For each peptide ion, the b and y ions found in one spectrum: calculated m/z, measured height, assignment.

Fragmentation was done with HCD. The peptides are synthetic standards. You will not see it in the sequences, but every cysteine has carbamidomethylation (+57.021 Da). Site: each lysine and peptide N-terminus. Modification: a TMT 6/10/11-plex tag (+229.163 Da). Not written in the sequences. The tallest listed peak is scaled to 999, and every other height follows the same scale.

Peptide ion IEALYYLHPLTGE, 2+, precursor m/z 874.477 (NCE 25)
MZ 306.130 INT 80 y3
MZ 343.254 INT 40 b1
MZ 419.214 INT 10 y4
MZ 472.297 INT 40 b2
MZ 516.266 INT 999 y5
MZ 543.334 INT 20 b3
MZ 616.847 INT 310 b8²⁺
MZ 653.325 INT 120 y6
MZ 656.418 INT 50 b4
MZ 665.374 INT 70 b9²⁺
MZ 721.916 INT 380 b10²⁺
MZ 766.409 INT 20 y7
MZ 772.440 INT 310 b11²⁺
MZ 800.950 INT 190 b12²⁺
MZ 819.481 INT 70 b5
MZ 929.473 INT 20 y8
MZ 982.545 INT 80 b6
MZ 1095.629 INT 190 b7
MZ 1232.688 INT 230 b8

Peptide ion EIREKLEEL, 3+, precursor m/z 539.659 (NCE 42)
MZ 132.102 INT 436 y1
MZ 261.145 INT 54 y2
MZ 314.703 INT 272 b3²⁺
MZ 359.213 INT 999 b1
MZ 379.224 INT 109 b4²⁺
MZ 390.187 INT 18 y3
MZ 472.297 INT 418 b2
MZ 573.340 INT 527 y7²⁺
MZ 614.395 INT 18 b6²⁺
MZ 628.398 INT 54 b3
MZ 629.882 INT 799 y8²⁺
MZ 678.916 INT 36 b7²⁺
MZ 757.441 INT 254 b4
MZ 860.529 INT 73 y5
MZ 989.572 INT 127 y6

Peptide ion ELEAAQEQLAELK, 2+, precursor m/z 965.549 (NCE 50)
MZ 359.213 INT 999 b1
MZ 376.276 INT 130 y1
MZ 472.297 INT 390 b2
MZ 489.360 INT 70 y2
MZ 601.339 INT 739 b3
MZ 618.402 INT 20 y3
MZ 672.377 INT 390 b4
MZ 689.440 INT 20 y4
MZ 743.414 INT 160 b5
MZ 871.472 INT 70 b6
MZ 1000.515 INT 30 b7

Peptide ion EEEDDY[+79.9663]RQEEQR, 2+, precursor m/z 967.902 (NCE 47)
MZ 175.119 INT 819 y1
MZ 303.178 INT 999 y2
MZ 359.213 INT 669 b1
MZ 432.220 INT 260 y3
MZ 488.255 INT 619 b2
MZ 561.263 INT 260 y4
MZ 617.298 INT 300 b3
MZ 689.321 INT 210 y5
MZ 732.325 INT 500 b4
MZ 847.352 INT 899 b5
MZ 1090.382 INT 170 b6

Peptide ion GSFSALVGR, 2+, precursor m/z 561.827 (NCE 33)
MZ 175.119 INT 959 y1
MZ 232.140 INT 180 y2
MZ 287.192 INT 150 b1
MZ 331.209 INT 70 y3
MZ 374.224 INT 160 b2
MZ 444.293 INT 80 y4
MZ 515.330 INT 100 y5
MZ 521.292 INT 170 b3
MZ 602.362 INT 150 y6
MZ 608.324 INT 230 b4
MZ 679.361 INT 969 b5
MZ 749.430 INT 110 y7
MZ 792.445 INT 999 b6
MZ 836.462 INT 140 y8
MZ 891.514 INT 330 b7
MZ 948.535 INT 300 b8

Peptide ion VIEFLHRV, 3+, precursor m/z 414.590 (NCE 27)
MZ 206.127 INT 210 y3²⁺
MZ 262.669 INT 160 y4²⁺
MZ 274.187 INT 100 y2
MZ 329.239 INT 519 b1
MZ 336.203 INT 140 y5²⁺
MZ 400.724 INT 20 y6²⁺
MZ 411.246 INT 999 y3
MZ 442.323 INT 420 b2
MZ 457.266 INT 10 y7²⁺
MZ 524.330 INT 460 y4
MZ 562.843 INT 10 b7²⁺
MZ 571.365 INT 859 b3
MZ 671.399 INT 220 y5
MZ 718.434 INT 480 b4
MZ 800.441 INT 40 y6
MZ 831.518 INT 60 b5

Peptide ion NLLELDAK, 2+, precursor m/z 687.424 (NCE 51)
MZ 344.213 INT 999 b1
MZ 376.276 INT 110 y1
MZ 447.313 INT 200 y2
MZ 457.297 INT 380 b2
MZ 562.340 INT 30 y3
MZ 570.381 INT 150 b3
MZ 675.424 INT 20 y4
MZ 699.424 INT 80 b4
MZ 927.535 INT 20 b6